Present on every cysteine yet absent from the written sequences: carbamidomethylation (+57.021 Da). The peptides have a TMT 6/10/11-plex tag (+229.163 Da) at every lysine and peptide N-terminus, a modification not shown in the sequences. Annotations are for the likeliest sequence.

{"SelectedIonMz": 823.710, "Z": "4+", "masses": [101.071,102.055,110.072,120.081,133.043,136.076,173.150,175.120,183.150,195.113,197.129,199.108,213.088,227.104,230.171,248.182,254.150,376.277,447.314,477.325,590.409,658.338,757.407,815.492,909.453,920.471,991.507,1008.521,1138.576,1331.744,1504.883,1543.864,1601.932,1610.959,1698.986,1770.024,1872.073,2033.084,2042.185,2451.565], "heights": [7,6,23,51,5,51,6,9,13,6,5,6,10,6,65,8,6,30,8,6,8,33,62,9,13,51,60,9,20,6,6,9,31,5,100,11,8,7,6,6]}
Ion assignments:
376.277 y1 +K
447.314 y2 +A
1504.883 y10
1601.932 y11 +P
1698.986 y12 +P
1770.024 y13 +A
658.338 b4
757.407 b5 +V
920.471 b6 +Y
991.507 b7 +A
1138.576 b8 +F
195.113 internal PP
101.071 Imm-Q
102.055 Imm-E
120.081 Imm-F
136.076 Imm-Y
230.171 tag ion
Peptide: ENNAVYAFLGLTAPPGSKEAEVQAK
Chance of being right: 0.90
Molecular formula: C140[13C]12H242N33[15N]3O44
Monoisotopic mass: 3290.8119 Da
Share of listed intensity explained: 76%
Cleavages seen: 11 of 24
Protein's organism: Homo sapiens
Observed mass: 3290.811 Da
Order not fixed by the main ion series: E1-A4, L9-T12, G16-Q23

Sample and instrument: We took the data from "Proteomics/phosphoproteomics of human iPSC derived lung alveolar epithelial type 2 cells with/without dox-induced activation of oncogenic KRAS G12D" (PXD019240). The sample was sourced from Homo sapiens. Sample conditions: strain: iPSC line with NKX2-1 GFP and SFTPC tdTomato reporters; material: iPSC-derived alveolar epithelial type 2 cells; genotype: doxycycline-inducible KRAS G12D in AAVS1; extract: whole proteome; tmt mix: doxycycline vs vehicle. Peptides were generated by digestion with trypsin. Instrument: Q Exactive HF-X. Processing: isotope clusters collapsed and converted to charge 1; other peaks left as measured.